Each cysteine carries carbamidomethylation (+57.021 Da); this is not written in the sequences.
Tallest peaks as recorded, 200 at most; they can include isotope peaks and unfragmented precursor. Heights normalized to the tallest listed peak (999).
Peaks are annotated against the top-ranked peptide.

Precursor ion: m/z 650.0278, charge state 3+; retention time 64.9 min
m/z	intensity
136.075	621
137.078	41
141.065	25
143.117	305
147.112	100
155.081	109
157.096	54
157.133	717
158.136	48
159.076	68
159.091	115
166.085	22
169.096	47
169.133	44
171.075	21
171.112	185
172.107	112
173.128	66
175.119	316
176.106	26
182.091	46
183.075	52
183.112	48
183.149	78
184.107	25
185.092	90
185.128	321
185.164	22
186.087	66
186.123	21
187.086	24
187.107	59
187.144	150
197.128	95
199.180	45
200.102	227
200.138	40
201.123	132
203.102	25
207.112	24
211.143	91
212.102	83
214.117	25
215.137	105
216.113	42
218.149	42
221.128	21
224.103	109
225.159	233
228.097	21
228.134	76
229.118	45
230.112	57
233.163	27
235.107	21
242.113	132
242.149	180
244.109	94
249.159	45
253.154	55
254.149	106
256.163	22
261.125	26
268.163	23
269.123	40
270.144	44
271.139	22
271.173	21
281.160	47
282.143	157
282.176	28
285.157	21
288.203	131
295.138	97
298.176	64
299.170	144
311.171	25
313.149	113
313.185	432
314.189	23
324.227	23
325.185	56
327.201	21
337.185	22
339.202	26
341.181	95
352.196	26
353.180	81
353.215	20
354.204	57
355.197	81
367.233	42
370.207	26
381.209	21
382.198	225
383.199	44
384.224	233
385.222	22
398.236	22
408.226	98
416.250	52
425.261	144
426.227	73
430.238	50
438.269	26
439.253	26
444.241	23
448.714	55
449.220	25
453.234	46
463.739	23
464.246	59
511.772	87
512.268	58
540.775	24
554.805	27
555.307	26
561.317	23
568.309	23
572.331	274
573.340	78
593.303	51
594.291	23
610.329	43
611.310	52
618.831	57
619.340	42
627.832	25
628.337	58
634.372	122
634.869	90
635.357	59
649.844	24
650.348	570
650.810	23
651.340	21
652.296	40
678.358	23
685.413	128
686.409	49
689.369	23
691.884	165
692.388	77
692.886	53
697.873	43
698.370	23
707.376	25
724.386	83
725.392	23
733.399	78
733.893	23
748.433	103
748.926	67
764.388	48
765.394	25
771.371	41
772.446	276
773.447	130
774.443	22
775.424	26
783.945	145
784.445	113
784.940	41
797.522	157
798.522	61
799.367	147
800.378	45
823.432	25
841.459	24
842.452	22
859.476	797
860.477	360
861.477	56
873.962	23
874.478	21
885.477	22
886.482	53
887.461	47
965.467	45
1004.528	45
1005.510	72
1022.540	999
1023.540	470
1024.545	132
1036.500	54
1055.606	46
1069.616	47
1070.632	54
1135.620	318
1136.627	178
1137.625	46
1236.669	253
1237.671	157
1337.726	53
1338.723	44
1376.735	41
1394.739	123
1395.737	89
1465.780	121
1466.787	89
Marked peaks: 1022.540: y8, 859.476: y7, 157.133: a2, 136.075: immonium Y, 1023.540: y8+i, 313.185: b3, 860.477: y7+i, 185.128: b2, 1135.620: y9, 175.119: y1, 143.117: internal-AV-CO, 772.446: y6, 572.331: y4, 1236.669: y10, 384.224: b4, 200.102: internal-QA, 171.112: internal-AV, 242.149: internal-LQ, 1136.627: y9+i, 1237.671: y10+i, 187.144: internal-TL-CO, 299.170: internal-QAV, 425.261: y3, 1024.545: y8+2i, 201.123: internal-SL, 288.203: y2, 773.447: y6+i, 685.413: y5, 1394.739: y12, 1465.780: y13, 172.107: internal-QA-CO, 215.137: internal-TL, 197.128: internal-TL-H2O, 185.092: internal-TT-H2O, 1466.787: y13+i, 1395.737: y12+i, 511.772: y8^2, 212.102: internal-AGT-H2O, 724.386: y13-H2O^2, 733.399: y13^2, 573.340: y4+i, 228.134: internal-VAG, 1005.510: y8-NH3, 159.076: internal-GT, 173.128: internal-SL-CO, 230.112: internal-AGT, 861.477: y7+2i, 1337.726: y11, 430.238: y7^2, 183.112: internal-SL-H2O, 158.136: a2+i, 1137.625: y9+2i, 1004.528: y8-H2O, 1338.723: y11+i, 697.873: y12^2, 610.329: y10-NH3^2, 137.078: immonium Y+i, 1376.735: b14, 370.207: internal-QAVA, 141.065: internal-GT-H2O, 203.102: internal-TT, 841.459: y7-H2O, 568.309: y9^2, 698.370: y12^2+i, 873.962: y16-NH3^2, 314.189: b3+i, 842.452: y7-NH3, 271.173: y2-NH3
Candidate: ALQAVAGTTLYSSLFHLR (confidence 0.99)
PTMs: none | Elemental formula: C89H142N24O25 | Calculated monoisotopic mass: 1947.0578 Da | Backbone bonds with an ion: 16 of 17 | Protein match: L domain-like protein (PHATRDRAFT_49670, B7GBE3) | Taxon: Phaeodactylum tricornutum | Order not shown by the fragments: A1-L2

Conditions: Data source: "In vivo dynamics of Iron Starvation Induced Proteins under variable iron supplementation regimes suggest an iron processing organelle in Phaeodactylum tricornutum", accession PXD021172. Source species: Phaeodactylum tricornutum. The sample: material: cells. Cleavage enzyme: trypsin. Mass spectrometer: Q Exactive Plus.